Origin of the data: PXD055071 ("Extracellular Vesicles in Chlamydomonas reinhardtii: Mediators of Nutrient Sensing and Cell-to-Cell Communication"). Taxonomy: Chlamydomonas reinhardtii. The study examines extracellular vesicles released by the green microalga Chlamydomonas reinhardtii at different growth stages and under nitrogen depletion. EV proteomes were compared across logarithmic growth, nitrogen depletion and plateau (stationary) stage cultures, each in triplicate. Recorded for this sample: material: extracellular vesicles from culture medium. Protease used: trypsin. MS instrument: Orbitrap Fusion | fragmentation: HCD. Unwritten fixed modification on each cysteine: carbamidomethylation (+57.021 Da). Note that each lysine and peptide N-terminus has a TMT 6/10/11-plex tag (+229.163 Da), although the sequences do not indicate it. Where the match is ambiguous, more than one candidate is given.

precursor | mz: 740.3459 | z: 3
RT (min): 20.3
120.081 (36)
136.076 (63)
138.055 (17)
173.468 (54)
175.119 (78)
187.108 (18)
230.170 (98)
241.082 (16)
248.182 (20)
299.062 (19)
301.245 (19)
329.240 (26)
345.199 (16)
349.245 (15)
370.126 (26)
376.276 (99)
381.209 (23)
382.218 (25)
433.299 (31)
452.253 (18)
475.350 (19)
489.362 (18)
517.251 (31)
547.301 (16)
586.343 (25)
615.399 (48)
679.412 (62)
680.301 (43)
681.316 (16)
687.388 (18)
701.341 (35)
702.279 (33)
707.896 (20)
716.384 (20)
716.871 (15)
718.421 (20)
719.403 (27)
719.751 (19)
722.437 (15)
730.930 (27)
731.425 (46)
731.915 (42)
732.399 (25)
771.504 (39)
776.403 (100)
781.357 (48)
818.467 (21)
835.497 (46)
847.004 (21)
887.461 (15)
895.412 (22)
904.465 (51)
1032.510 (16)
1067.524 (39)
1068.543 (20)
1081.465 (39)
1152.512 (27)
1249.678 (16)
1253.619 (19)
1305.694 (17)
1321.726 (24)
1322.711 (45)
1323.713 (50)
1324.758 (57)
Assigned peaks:
y1 175.119
y4 547.301
y7 776.403
y8 904.465
y9 1067.524
b1 345.199
b3 517.251
b4 680.301
b5 781.357
b6 895.412
b8 1081.465
b9 1152.512
Y immonium 136.076
intact tag 230.170
Suggested sequence: N(deam)GDYTNADAYQGTAWSVR (prob. 0.99)
Modified residues: deamidation on N1; Monoisotopic mass: 2218.0130 Da; Bonds covered: 11 of 17; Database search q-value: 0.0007; From protein: Alpha-1,4 glucan phosphorylase (PHOA, Q2VA40); Residues: 72-89; Species: Chlamydomonas reinhardtii; Neutral mass: 2218.016 Da; Order not shown by the fragments: G2-D3, A7-D8, G12-A14, W15-V17